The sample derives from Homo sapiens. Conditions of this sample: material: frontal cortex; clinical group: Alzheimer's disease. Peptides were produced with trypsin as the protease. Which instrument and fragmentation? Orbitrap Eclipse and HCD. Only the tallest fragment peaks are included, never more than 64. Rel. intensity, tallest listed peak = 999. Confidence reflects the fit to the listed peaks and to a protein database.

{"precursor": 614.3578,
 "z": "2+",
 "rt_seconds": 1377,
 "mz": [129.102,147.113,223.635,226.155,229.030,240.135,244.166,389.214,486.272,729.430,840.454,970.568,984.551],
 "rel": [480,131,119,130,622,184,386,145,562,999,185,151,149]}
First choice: KEIQPPYKPK (high, 90%)
PTMs: none
Theoretical neutral mass: 1226.7023 Da
Error: -1.0 ppm
Explained intensity: 79%
Measured neutral mass: 1226.701 Da
Order not shown by the fragments: K1-E2, I3-Q4, P5-K8
Annotated peaks:
| m/z | ion |
|---|---|
| 129.102 | y1-H2O+ |
| 147.113 | y1+ |
| 226.155 | y2-H2O+ |
| 240.135 | b2-H2O+ |
| 244.166 | y2+ |
| 486.272 | int. PPYK |
| 729.430 | y6+ |
| 840.454 | y7-NH3+ |
| 970.568 | y8+ |
| 984.551 | b8+ |